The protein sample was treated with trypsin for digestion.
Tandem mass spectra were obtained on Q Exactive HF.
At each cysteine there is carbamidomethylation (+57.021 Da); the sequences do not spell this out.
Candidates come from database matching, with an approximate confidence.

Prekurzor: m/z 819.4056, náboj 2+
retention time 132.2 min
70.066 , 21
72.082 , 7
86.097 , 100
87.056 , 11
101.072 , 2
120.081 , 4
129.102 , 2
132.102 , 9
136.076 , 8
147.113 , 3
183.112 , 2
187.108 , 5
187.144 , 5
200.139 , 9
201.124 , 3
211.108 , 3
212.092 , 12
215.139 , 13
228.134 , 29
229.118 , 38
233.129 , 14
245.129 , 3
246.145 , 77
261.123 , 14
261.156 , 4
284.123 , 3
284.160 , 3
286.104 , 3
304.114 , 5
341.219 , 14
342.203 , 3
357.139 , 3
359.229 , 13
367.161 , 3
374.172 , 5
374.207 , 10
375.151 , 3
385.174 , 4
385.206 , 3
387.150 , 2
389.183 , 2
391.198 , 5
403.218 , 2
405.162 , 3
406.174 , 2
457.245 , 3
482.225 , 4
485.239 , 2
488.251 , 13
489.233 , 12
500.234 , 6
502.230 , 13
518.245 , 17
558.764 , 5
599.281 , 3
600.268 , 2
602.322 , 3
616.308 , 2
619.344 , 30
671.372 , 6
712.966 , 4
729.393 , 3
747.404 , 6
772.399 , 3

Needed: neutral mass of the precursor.
Neutral mass: 1636.797 Da; formula: (m/z − 1.00728) × 2.

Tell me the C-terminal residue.
Leucine or isoleucine, written L/I.

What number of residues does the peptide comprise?
14 residues.

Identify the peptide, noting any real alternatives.
LTSTDPFEQPYINL - 0.99

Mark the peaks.
86.097	L/I immonium
246.145	y2
229.118	y2-NH3
619.344	y5
228.134	y2-H2O
70.066	P immonium
518.245	b5
261.123	int. PY
233.129	int. PY-CO
341.219	y3-H2O
215.139	b2
502.230	int. PFEQ
359.229	y3
488.251	int. PYIN
87.056	N immonium
374.207	int. PYI
132.102	y1
136.076	Y immonium
500.234	b5-H2O
747.404	y6
374.172	int. PFE
304.114	int. STD
187.144	a2
391.198	int. YIN
120.081	F immonium
405.162	int. TSTD
342.203	y3-NH3
599.281	int. PFEQP
245.129	int. PF
284.160	b3-H2O
385.206	b4-H2O
602.322	y5-NH3
286.104	int. STD-H2O
403.218	b4
389.183	int. QPY
101.072	Q immonium

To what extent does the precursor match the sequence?
Theoretical m/z 819.4065; mass error -1.1 ppm.